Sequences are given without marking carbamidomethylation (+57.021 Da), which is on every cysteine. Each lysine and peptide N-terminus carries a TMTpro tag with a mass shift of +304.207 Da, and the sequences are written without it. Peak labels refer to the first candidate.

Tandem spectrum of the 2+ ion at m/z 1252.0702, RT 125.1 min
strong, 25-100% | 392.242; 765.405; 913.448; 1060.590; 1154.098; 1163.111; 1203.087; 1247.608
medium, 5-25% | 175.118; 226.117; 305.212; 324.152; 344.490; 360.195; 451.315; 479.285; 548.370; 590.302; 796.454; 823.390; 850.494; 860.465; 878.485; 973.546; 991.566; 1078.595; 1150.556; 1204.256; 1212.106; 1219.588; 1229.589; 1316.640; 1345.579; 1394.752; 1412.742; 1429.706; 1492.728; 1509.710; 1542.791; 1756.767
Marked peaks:
175.118  y1
305.212  whole tag
324.152  internal PPE
360.195  y3
392.242  b1
590.302  y5
765.405  b4
850.494  a5
878.485  b5
913.448  y8
991.566  b6
1060.590  b7-H3PO4
1150.556  y11-H3PO4
1203.087  precursor-H3PO4^2
1247.608  y12-H3PO4
1345.579  y12
1492.728  b11-H3PO4
Peptide call: SPFEIIS[+79.9663]PPAS[+79.9663]PPEMVGQR (0.99)
Modifications: phosphorylation on S7 and phosphorylation on S11; Formula: C99[13C]7H170N24[15N]2O37P2S; Cleavages seen: 9 of 18; Protein match: Microtubule-associated protein 1A (MAP1A, P78559); Residues: 1791-1809; Organism: Homo sapiens; Measured neutral mass: 2502.126 Da; Order taken from the database: P2-E4, P8-S11, P12-E14, M15-V16, G17-Q18

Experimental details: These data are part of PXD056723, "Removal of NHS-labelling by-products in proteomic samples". Organisms in this study: Homo sapiens and Bos taurus. Peptides were generated by digestion with trypsin. Instrument = Orbitrap Ascend; fragmentation = HCD.